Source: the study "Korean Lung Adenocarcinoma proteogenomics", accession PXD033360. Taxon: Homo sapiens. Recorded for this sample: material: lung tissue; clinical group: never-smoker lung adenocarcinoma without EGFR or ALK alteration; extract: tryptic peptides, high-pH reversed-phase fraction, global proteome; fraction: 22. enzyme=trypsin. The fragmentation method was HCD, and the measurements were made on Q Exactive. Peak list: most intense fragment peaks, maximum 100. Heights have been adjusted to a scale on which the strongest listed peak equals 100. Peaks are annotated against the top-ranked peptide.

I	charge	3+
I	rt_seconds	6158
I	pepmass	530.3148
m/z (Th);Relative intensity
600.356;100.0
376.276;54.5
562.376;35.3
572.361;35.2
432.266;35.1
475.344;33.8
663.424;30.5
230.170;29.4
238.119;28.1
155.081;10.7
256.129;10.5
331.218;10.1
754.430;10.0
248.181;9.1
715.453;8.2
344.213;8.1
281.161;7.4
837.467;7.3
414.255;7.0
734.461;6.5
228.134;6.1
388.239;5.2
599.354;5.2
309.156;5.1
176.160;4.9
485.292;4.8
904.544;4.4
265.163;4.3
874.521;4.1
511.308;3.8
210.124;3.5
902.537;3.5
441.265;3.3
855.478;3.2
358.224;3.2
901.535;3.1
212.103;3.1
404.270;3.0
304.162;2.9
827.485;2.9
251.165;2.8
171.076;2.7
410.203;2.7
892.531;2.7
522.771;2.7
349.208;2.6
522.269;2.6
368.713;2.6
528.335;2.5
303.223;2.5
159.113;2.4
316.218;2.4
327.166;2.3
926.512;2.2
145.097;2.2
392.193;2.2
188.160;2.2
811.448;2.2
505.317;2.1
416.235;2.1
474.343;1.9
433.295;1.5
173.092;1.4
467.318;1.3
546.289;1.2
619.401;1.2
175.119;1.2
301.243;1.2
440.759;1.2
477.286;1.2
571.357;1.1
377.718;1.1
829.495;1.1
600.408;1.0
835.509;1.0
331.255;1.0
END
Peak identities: 376.276 y1; 475.344 y2; 562.376 y3; 663.424 y4; 734.461 y5; 835.509 y6; 892.531 y7; 331.218 b1; 432.266 b2; 600.356 b4; 754.430 b6; 855.478 b7; 926.512 b8; 874.521 y7-H2O; 414.255 b2-H2O; 511.308 b3-H2O; 837.467 b7-H2O; 303.223 a1; 404.270 a2; 572.361 a4; 827.485 a7; 145.097 int(TA-CO); 155.081 int(PG); 173.092 int(TA); 238.119 int(PGT-H2O); 256.129 int(PGT); 327.166 int(APGT); 230.170 cleaved tag
ID: [+229.1629]-TTPAPGTATSVK[+229.1629] (99%)
Modifications: a TMT 6/10/11-plex tag on the N-terminus and a TMT 6/10/11-plex tag on K12
Precursor error: -0.8 ppm
Bond coverage: 10 of 11
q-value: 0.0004
Source protein: Mucin-5AC (MUC5AC, P98088)
Measured neutral mass: 1587.923 Da